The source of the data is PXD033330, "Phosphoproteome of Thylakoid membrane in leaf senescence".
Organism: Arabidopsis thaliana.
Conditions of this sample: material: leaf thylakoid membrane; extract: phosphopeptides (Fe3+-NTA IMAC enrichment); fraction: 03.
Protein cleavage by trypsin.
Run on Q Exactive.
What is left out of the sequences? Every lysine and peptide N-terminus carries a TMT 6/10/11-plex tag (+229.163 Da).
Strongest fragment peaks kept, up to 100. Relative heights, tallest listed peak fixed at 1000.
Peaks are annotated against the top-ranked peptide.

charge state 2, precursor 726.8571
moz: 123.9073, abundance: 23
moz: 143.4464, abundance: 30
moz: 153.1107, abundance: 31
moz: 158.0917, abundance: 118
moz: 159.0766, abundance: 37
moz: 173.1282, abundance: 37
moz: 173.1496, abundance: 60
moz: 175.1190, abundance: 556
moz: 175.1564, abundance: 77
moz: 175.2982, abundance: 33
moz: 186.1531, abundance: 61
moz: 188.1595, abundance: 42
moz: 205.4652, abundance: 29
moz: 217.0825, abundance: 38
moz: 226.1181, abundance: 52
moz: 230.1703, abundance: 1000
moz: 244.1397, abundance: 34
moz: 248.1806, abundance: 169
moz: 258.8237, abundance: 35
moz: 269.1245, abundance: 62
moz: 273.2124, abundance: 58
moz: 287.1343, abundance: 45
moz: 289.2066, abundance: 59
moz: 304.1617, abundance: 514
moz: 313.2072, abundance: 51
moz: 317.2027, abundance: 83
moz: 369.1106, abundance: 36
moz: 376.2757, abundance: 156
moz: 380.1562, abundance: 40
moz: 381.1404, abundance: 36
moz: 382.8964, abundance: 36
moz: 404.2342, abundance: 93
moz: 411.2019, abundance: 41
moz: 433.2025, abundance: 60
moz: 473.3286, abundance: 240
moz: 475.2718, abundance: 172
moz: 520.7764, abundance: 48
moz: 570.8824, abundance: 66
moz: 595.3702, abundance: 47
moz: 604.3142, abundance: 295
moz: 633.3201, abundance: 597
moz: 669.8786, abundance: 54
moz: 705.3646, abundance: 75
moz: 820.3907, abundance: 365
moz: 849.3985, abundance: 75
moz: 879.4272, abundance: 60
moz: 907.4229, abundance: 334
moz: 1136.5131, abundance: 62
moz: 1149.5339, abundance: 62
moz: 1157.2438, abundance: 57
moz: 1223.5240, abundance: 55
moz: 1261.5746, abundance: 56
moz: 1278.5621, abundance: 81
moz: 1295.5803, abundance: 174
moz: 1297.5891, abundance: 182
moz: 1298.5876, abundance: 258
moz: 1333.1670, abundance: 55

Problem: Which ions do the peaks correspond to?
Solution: y1-NH3 158.09, int(SA) 159.08, y1 175.12, int(TD) 217.08, whole tag 230.17, y2-NH3 287.13, a1 289.21, y2 304.16, b1 317.20, b2 404.23, y3 433.20, b3 475.27, b4 604.31, y5 633.32, b5 705.36, b6 820.39, y7 849.40, a7 879.43, b7 907.42, y10 1136.51

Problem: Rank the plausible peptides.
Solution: SSAETDSIEER (very strong, 99%)

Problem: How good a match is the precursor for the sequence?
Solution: Calculated m/z 726.8544 implies an error of +3.7 ppm.

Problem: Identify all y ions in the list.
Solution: y1, y2, y3, y5, y7 and y10.